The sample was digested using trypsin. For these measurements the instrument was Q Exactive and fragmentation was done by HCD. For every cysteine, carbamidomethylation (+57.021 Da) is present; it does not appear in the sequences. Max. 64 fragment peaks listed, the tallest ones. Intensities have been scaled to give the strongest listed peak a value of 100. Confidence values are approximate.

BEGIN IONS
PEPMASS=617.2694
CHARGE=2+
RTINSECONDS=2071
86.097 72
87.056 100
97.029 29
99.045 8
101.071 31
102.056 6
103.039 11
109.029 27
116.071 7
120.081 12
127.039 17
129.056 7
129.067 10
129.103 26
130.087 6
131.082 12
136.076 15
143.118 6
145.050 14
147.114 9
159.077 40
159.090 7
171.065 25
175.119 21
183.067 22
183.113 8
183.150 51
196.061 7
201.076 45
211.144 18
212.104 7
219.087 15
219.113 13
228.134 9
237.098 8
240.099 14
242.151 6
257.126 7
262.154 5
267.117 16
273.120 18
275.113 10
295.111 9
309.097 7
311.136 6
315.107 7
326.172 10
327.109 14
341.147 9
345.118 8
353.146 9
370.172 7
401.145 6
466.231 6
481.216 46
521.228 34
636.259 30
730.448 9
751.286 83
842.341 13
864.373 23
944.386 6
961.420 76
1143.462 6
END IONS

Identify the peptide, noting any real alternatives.
TGNPIDDCWR
Probability correct: 99%

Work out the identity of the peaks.
175.119 = y1, 521.228 = y3, 636.259 = y4, 751.286 = y5, 864.373 = y6, 961.420 = y7, 481.216 = y7++, 159.077 = b2, 273.120 = b3, 370.172 = b4, 944.386 = y7-NH3, 353.146 = b4-NH3, 466.231 = b5-NH3, 131.082 = a2, 183.150 = PI-CO internal, 211.144 = PI internal, 212.104 = NP internal, 326.172 = PID internal, 86.097 = L/I immonium, 87.056 = N immonium, 159.090 = W immonium

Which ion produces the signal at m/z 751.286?
That peak, m/z 751.286, is y5: the last 5 residues (DDCWR), charge 1+.

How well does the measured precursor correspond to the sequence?
The theoretical m/z is 617.2695, which gives an error of -0.1 ppm.

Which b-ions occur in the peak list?
b2, b3 and b4.

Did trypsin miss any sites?
No missed cleavages.